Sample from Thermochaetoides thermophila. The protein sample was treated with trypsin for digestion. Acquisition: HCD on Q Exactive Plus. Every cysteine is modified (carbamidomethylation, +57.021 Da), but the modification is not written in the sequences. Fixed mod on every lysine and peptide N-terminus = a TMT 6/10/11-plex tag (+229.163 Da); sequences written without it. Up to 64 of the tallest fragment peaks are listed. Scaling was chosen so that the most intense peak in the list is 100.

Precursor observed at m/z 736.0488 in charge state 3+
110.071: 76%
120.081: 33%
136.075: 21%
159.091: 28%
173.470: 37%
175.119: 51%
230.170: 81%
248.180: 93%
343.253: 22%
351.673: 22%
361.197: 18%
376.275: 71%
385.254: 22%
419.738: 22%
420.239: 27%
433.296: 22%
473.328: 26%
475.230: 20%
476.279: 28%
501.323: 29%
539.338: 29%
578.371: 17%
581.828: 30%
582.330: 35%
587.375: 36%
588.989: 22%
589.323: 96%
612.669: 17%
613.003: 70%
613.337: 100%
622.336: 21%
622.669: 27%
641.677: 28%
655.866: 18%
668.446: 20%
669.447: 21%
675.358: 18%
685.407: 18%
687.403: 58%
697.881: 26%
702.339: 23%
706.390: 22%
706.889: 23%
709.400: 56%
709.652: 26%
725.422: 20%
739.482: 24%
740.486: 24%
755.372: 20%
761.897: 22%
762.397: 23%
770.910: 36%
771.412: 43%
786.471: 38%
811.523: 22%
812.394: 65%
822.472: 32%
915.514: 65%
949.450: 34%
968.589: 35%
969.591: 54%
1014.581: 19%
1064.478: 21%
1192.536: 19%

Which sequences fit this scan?
LGTWVEVQDHGAWHWR (90%)

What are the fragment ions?
230.170: tag ion, 110.071: imm. H, 915.514: b6, 812.394: y6, 687.403: b4, 175.119: y1, 786.471: b5, 949.450: y7, 501.323: b3, 159.091: imm. W, 473.328: a3, 762.397: b12++ M+1, 343.253: b1, 761.897: b12++, 1064.478: y8, 475.230: y7++, 755.372: y5, 1014.581: b7, 1192.536: y9, 361.197: y2